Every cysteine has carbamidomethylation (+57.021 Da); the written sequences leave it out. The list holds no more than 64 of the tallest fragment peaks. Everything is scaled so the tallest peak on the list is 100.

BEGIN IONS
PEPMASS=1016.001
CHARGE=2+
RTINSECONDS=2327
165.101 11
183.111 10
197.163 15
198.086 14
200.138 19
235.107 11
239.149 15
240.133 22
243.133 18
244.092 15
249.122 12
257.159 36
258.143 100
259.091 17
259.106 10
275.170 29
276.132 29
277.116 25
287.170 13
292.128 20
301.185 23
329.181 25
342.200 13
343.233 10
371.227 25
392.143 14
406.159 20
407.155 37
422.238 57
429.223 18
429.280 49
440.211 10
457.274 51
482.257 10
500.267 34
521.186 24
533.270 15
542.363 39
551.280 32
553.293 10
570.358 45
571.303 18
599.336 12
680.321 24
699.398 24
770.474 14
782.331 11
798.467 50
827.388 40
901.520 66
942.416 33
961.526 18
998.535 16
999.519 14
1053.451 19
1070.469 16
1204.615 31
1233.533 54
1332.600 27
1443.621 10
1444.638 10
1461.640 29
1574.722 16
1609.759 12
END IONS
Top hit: KASGLIEVYQDFEEFQK - confident, 99%
Modifications: none
Elemental formula: C93H139N21O30
Calculated monoisotopic mass: 2029.9997 Da
Explained intensity: 78%
Backbone bonds with an ion: 13 of 16
Protein: beta-N-acetylhexosaminidase (Fjoh_2118, A5FI29)
Protein's organism: Flavobacterium johnsoniae
Peak identities: 183.111 = b2-NH3 | 200.138 = b2 | 243.133 = int IE | 244.092 = int QD | 249.122 = int FE-CO | 257.159 = y2-H2O | 258.143 = y2-NH3 | 259.091 = int EE | 259.106 = int FE-H2O | 275.170 = y2 | 276.132 = int FQ | 277.116 = int FE | 287.170 = b3 | 292.128 = int YQ | 329.181 = int ASGL | 342.200 = int IEV | 371.227 = int SGLI | 392.143 = int DFE | 406.159 = int FEE | 407.155 = int YQD | 422.238 = y3 | 429.280 = a5 | 457.274 = b5 | 521.186 = int DFEE | 533.270 = y4-H2O | 542.363 = a6 | 551.280 = y4 | 570.358 = b6 | 680.321 = y5 | 699.398 = b7 | 770.474 = a8 | 798.467 = b8 | 827.388 = y6 | 942.416 = y7 | 961.526 = b9 | 1053.451 = y8-NH3 | 1070.469 = y8 | 1204.615 = b11 | 1233.533 = y9 | 1332.600 = y10 | 1443.621 = y11-H2O | 1461.640 = y11 | 1574.722 = y12 | 1609.759 = b14

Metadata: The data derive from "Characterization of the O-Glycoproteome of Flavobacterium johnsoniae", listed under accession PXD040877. The sample material stems from Flavobacterium johnsoniae UW101. Sample conditions: strain: UW101; material: soluble fraction; extract: SDS-PAGE gel bands, trypsin digest. Proteins were cut into peptides with trypsin. Measured on Orbitrap Fusion Lumos.